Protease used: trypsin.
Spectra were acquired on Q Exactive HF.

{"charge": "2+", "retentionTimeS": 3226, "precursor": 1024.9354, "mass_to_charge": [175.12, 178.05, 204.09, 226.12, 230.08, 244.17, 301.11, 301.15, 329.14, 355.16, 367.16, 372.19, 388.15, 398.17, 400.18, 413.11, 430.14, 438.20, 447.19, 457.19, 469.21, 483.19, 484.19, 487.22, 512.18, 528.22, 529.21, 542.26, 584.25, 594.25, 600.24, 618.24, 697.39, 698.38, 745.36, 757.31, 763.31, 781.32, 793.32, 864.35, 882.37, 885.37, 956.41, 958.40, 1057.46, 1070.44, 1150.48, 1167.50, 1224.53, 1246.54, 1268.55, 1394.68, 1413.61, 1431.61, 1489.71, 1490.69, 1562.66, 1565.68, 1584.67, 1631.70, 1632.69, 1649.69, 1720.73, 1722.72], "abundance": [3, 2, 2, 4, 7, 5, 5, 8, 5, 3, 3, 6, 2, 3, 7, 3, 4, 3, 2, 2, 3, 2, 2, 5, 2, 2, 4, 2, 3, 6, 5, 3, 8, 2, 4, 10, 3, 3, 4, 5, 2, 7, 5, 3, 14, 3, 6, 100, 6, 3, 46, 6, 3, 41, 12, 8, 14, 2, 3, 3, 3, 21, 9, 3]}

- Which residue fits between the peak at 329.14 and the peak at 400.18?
  The observed gap, 71.04, agrees with the residue mass of alanine (A), 71.04.

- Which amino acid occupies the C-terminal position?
  R, that is, arginine.

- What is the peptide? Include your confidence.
  GGDVASMYTPNAQYC[+57.0215]QMR
How sure: 0.99

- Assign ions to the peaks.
  175.12 → y1+
230.08 → b3+
301.15 → a4+
329.14 → b4+
372.19 → a5+
400.18 → b5+
469.21 → b6-H2O+
483.19 → int. SMYT
487.22 → b6+
584.25 → y9++
594.25 → y4+
600.24 → b7-H2O+
757.31 → y5+
763.31 → b8-H2O+
781.32 → b8+
864.35 → b9-H2O+
882.37 → b9+
885.37 → y6+
956.41 → y7+
1070.44 → y8+
1150.48 → y9-NH3+
1167.50 → y9+
1268.55 → y10+
1413.61 → y11-H2O+
1431.61 → y11+
1562.66 → y12+
1649.69 → y13+
1720.73 → y14+

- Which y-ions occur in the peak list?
  y1, y4, y5, y6, y7, y8, y9, y10, y11, y12, y13 and y14.